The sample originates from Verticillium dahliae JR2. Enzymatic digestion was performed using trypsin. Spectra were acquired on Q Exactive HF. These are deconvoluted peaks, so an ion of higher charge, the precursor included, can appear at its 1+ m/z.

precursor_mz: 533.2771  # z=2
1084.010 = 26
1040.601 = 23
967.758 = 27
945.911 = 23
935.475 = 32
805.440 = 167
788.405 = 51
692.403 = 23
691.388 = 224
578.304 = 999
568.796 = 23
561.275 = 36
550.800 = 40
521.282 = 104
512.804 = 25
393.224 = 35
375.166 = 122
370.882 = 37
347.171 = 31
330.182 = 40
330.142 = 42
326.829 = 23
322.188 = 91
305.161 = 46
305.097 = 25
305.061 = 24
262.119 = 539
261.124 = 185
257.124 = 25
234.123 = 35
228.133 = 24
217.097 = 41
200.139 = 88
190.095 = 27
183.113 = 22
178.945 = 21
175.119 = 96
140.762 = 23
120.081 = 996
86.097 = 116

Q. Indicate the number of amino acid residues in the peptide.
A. It contains 9 residues.

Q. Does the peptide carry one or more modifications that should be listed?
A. Yes. Reportable: acetylation on the N-terminus.

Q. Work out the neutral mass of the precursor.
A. 1064.540 Da. Working: subtract the proton mass 1.00728 from the m/z, then multiply by 2.

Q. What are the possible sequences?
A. [Acetyl]-AFNIGQAFR
Assignment confidence: high

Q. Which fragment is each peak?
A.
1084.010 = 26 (?)
1040.601 = 23 (?)
967.758 = 27 (?)
945.911 = 23 (?)
935.475 = 32 (y8-NH3)
805.440 = 167 (y7)
788.405 = 51 (y7-NH3)
692.403 = 23 (?)
691.388 = 224 (y6)
578.304 = 999 (y5)
568.796 = 23 (?)
561.275 = 36 (y5-NH3)
550.800 = 40 (?)
521.282 = 104 (y4)
512.804 = 25 (?)
393.224 = 35 (y3)
375.166 = 122 (b3)
370.882 = 37 (?)
347.171 = 31 (a3)
330.182 = 40 (?)
330.142 = 42 (?)
326.829 = 23 (?)
322.188 = 91 (y2)
305.161 = 46 (y2-NH3)
305.097 = 25 (?)
305.061 = 24 (?)
262.119 = 539 (int. FN)
261.124 = 185 (b2)
257.124 = 25 (int. GQA)
234.123 = 35 (int. FN-CO)
228.133 = 24 (int. NI)
217.097 = 41 (?)
200.139 = 88 (int. NI-CO)
190.095 = 27 (?)
183.113 = 22 (?)
178.945 = 21 (?)
175.119 = 96 (y1)
140.762 = 23 (?)
120.081 = 996 (immonium F)
86.097 = 116 (immonium L/I)

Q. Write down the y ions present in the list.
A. y1, y2, y3, y4, y5, y6 and y7.

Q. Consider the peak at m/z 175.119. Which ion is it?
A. The peak at m/z 175.119 comes from y1, that is, the last residue (R), charge 1+.

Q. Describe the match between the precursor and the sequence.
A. Theoretical m/z 533.2774; mass error -0.6 ppm.

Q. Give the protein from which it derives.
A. Knr4/Smi1-like domain-containing protein (BJF96_g6002, A0A2J8CZK0), residues 2 to 10.